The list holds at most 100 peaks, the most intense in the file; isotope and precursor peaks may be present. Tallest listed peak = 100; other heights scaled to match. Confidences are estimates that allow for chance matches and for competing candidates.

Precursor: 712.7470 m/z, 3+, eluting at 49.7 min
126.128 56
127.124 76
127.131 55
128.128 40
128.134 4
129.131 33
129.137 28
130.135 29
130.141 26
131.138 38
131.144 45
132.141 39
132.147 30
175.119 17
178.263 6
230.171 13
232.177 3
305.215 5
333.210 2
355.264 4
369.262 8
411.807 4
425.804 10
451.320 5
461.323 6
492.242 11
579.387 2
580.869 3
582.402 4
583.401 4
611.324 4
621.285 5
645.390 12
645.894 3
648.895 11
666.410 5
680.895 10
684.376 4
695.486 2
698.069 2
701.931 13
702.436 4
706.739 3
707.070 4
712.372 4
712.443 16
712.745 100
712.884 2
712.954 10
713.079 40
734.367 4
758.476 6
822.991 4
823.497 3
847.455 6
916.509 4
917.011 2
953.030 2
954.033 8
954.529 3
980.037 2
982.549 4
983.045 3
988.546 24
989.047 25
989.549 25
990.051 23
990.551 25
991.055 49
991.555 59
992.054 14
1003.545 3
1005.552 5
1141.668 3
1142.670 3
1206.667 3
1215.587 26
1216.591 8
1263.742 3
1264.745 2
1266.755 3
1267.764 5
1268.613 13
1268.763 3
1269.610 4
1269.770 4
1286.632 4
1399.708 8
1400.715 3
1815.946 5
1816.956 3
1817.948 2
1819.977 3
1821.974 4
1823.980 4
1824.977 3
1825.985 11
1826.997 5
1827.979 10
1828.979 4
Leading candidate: [TMTpro]-K[TMTpro]LAE[Dehydrated]QELIETSER (85%)
Molecular formula: C81[13C]14H160N20[15N]4O30; Share of listed intensity explained: 63%; Bond coverage: 9 of 12; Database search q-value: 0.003; Precursor neutral mass: 2135.219 Da; Stretches of unproven order: E4-Q5, T10-E12
Matched peaks:
  126.128 tag reporter
  127.124 tag reporter
  127.131 tag reporter
  128.128 tag reporter
  128.134 tag reporter
  129.131 tag reporter
  129.137 tag reporter
  130.135 tag reporter
  130.141 tag reporter
  131.138 tag reporter
  131.144 tag reporter
  132.141 tag reporter
  132.147 tag reporter
  175.119 y1
  305.215 cleaved tag
  369.262 b1^2+
  425.804 b2^2+
  461.323 b3^2+
  492.242 y4
  580.869 b5^2+
  621.285 y5
  645.390 b6^2+
  645.894 b6^2+ 13C
  701.931 b7^2+
  702.436 b7^2+ 13C
  706.739 precursor-H2O^3+
  707.070 precursor-H2O^3+ 13C
  712.745 precursor^3+
  713.079 precursor^3+ 13C
  734.367 y6
  758.476 b8^2+
  822.991 b9^2+
  823.497 b9^2+ 13C
  847.455 y7
  1215.587 y10
  1216.591 y10 13C
  1268.613 y11-H2O
  1269.610 y11-H2O 13C
  1286.632 y11
  1399.708 y12
  1400.715 y12 13C

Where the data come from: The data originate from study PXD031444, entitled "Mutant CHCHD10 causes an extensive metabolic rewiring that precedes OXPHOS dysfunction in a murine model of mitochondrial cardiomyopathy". Source species: Mus musculus. Recorded for this sample: material: heart. Peptides were produced with trypsin as the protease. How were the spectra acquired? On Orbitrap Fusion Lumos, using HCD.